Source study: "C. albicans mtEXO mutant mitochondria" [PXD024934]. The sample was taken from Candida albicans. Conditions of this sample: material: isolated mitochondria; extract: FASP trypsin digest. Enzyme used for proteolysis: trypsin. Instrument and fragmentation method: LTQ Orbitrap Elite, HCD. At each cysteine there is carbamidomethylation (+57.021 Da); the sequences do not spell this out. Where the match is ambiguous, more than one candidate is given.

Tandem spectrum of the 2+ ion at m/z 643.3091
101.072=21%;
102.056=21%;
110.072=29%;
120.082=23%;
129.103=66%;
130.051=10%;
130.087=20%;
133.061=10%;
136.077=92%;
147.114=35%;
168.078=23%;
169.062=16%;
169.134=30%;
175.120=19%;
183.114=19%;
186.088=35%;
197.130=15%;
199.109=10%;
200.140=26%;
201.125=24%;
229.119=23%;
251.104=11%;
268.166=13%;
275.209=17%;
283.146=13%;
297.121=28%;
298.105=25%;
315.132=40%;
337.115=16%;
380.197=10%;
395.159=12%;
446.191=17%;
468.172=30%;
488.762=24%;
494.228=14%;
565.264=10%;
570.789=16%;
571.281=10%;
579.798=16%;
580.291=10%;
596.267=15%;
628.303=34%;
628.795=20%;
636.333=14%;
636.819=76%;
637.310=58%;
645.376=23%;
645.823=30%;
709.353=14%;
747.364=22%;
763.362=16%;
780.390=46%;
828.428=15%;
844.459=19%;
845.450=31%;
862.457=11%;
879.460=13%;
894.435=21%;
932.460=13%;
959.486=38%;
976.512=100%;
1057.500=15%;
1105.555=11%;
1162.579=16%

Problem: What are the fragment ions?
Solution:
- y1, 147.114
- y2, 275.209
- y6, 747.364
- y7, 894.435
- y8, 1057.500
- b2, 229.119
- y1-H2O, 129.103
- y1-NH3, 130.087
- a2, 201.125
- immonium E, 102.056
- immonium F, 120.082
- immonium Y, 136.077

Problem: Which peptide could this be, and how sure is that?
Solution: LDYFNENDKK
Match confidence: high, 99%

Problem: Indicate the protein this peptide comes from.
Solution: RNA polymerase-associated protein CTR9 (CTR9, A0A1D8PQM5), residues 87 to 96.